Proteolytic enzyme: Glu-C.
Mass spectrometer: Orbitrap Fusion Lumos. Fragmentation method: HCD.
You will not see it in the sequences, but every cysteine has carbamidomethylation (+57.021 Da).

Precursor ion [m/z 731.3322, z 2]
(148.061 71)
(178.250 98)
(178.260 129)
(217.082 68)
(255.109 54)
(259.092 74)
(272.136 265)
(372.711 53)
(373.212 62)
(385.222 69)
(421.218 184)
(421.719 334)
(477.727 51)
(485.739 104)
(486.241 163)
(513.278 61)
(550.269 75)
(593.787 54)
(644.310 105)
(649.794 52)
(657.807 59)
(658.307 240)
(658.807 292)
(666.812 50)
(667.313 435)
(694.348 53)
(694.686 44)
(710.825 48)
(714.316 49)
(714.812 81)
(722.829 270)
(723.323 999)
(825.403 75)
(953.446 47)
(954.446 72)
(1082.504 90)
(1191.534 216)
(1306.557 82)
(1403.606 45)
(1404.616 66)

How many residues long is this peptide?
Residue count: 12.

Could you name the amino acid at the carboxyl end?
Glutamate, i.e. E.

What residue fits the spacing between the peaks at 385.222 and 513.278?
Here the gap is 128.056, a match for glutamine (Q) with its residue mass of 128.059.

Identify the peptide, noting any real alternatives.
RDLQGRDEQSEE
Estimated confidence: 0.99
Could also be: none

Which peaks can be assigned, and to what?
y1+ = 148.061 | b2-NH3+ = 255.109 | y2-H2O+ = 259.092 | b2+ = 272.136 | b3+ = 385.222 | b7++ = 421.218 | b8++ = 485.739 | b4+ = 513.278 | b11++ = 657.807 | b8-NH3+ = 953.446

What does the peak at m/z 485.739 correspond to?
Assignment for m/z 485.739: b8++, i.e. the first 8 residues (RDLQGRDE), charge 2+.

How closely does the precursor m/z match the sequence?
From the calculated m/z, 731.3319, an error of +0.5 ppm follows.

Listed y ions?
y1.